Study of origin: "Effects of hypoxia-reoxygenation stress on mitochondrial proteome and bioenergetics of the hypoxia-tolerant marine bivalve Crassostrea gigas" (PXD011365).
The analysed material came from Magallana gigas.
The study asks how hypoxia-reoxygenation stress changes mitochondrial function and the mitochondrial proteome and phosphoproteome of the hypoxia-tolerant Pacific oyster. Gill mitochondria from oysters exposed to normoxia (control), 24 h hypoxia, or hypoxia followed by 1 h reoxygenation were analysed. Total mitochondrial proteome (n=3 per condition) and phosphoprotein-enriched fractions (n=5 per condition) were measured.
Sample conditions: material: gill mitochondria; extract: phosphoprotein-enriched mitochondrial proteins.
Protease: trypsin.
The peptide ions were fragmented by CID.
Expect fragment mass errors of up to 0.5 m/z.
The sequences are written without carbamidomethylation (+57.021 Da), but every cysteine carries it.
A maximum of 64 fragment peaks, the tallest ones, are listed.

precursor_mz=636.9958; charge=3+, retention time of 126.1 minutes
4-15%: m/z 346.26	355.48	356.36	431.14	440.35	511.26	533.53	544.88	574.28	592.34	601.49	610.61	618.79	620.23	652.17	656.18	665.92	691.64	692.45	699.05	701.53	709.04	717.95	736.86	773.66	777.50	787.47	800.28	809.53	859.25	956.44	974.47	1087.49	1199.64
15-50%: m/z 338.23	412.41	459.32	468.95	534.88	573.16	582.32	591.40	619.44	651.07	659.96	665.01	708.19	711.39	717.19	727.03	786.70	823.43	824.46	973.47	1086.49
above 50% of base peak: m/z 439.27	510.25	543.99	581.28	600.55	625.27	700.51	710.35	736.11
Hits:
- EYALNN[+0.9840]GPILIEAATYR 80%
Assignments: 338.23 y2, 412.41 y7++, 431.14 b8++, 439.27 y3, 440.35 y3 iso1, 459.32 b4-H2O, 468.95 y8++, 510.25 y4, 511.26 y4 iso1, 534.88 b10-H2O++, 543.99 b10++, 581.28 y5, 582.32 y5 iso1, 591.40 b5 or b11-H2O++, 600.55 b11++, 659.96 y12++, 665.01 b12++, 700.51 b13++, 710.35 y6, 711.39 y6 iso1, 717.19 y13++, 727.03 b14-H2O++, 736.11 b14++, 773.66 y14++, 777.50 b15-H2O++, 786.70 b15++, 823.43 y7, 824.46 y7 iso1, 973.47 b9, 974.47 b9 iso1, 1086.49 b10, 1087.49 b10 iso1, 1199.64 b11